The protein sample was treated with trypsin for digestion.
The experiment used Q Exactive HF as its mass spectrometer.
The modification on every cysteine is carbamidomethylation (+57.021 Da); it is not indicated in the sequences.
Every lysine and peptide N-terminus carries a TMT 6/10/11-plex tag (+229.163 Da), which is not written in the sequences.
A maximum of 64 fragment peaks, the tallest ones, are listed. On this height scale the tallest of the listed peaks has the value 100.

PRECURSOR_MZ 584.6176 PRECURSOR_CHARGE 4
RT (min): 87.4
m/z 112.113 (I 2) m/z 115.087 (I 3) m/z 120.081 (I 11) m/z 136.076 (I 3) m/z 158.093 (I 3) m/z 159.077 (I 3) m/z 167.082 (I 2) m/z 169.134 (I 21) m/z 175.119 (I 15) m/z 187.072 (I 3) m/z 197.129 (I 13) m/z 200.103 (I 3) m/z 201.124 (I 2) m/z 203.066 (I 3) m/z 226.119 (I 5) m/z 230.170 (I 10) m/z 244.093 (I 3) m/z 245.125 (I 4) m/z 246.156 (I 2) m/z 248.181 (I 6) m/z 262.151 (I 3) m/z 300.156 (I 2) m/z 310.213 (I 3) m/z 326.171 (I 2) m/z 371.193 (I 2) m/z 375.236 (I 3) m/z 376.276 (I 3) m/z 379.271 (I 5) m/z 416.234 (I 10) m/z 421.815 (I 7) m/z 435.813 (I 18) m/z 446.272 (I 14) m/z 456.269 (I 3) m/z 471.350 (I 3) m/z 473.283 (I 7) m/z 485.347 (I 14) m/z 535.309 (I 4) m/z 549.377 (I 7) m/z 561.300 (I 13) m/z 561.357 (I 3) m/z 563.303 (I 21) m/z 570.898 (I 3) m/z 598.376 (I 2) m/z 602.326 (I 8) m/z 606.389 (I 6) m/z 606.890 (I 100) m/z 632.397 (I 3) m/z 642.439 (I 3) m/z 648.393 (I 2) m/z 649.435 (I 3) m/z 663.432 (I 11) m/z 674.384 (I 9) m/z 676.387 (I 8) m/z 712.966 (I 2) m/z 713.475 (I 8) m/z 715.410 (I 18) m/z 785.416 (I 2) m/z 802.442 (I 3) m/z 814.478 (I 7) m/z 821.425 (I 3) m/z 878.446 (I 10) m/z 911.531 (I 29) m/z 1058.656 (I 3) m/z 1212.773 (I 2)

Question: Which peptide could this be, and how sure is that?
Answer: KIGLVQDLVPVLEQVAR
ID confidence: near certain

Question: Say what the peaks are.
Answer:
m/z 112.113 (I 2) [n/a] m/z 115.087 (I 3) [n/a] m/z 120.081 (I 11) [n/a] m/z 136.076 (I 3) [n/a] m/z 158.093 (I 3) [y1-NH3] m/z 159.077 (I 3) [n/a] m/z 167.082 (I 2) [n/a] m/z 169.134 (I 21) [int VP-CO] m/z 175.119 (I 15) [y1] m/z 187.072 (I 3) [n/a] m/z 197.129 (I 13) [int VP] m/z 200.103 (I 3) [n/a] m/z 201.124 (I 2) [n/a] m/z 203.066 (I 3) [n/a] m/z 226.119 (I 5) [n/a] m/z 230.170 (I 10) [tag ion] m/z 244.093 (I 3) [int QD] m/z 245.125 (I 4) [n/a] m/z 246.156 (I 2) [y2] m/z 248.181 (I 6) [n/a] m/z 262.151 (I 3) [n/a] m/z 300.156 (I 2) [n/a] m/z 310.213 (I 3) [int LVP] m/z 326.171 (I 2) [n/a] m/z 371.193 (I 2) [int LEQ] m/z 375.236 (I 3) [n/a] m/z 376.276 (I 3) [n/a] m/z 379.271 (I 5) [b3^2] m/z 416.234 (I 10) [n/a] m/z 421.815 (I 7) [n/a] m/z 435.813 (I 18) [b4^2] m/z 446.272 (I 14) [n/a] m/z 456.269 (I 3) [y8^2] m/z 471.350 (I 3) [n/a] m/z 473.283 (I 7) [y4] m/z 485.347 (I 14) [b5^2] m/z 535.309 (I 4) [n/a] m/z 549.377 (I 7) [b6^2] m/z 561.300 (I 13) [n/a] m/z 561.357 (I 3) [n/a] m/z 563.303 (I 21) [n/a] m/z 570.898 (I 3) [n/a] m/z 598.376 (I 2) [b7-NH3^2] m/z 602.326 (I 8) [y5] m/z 606.389 (I 6) [n/a] m/z 606.890 (I 100) [b7^2] m/z 632.397 (I 3) [n/a] m/z 642.439 (I 3) [n/a] m/z 648.393 (I 2) [n/a] m/z 649.435 (I 3) [n/a] m/z 663.432 (I 11) [b8^2] m/z 674.384 (I 9) [n/a] m/z 676.387 (I 8) [n/a] m/z 712.966 (I 2) [b9^2] m/z 713.475 (I 8) [n/a] m/z 715.410 (I 18) [y6] m/z 785.416 (I 2) [n/a] m/z 802.442 (I 3) [n/a] m/z 814.478 (I 7) [y7] m/z 821.425 (I 3) [n/a] m/z 878.446 (I 10) [n/a] m/z 911.531 (I 29) [y8] m/z 1058.656 (I 3) [n/a] m/z 1212.773 (I 2) [b7]
Looks chimeric with: GEFLSDAQLDALSR, charge 3, m/z 584.31; its peaks: y2 (262.151); y3 (375.236); b2 (416.234); y4 (446.272); y5 (561.300); b3 (563.303); y6 (674.384); b4 (676.387); y7 (802.442); b6 (878.446)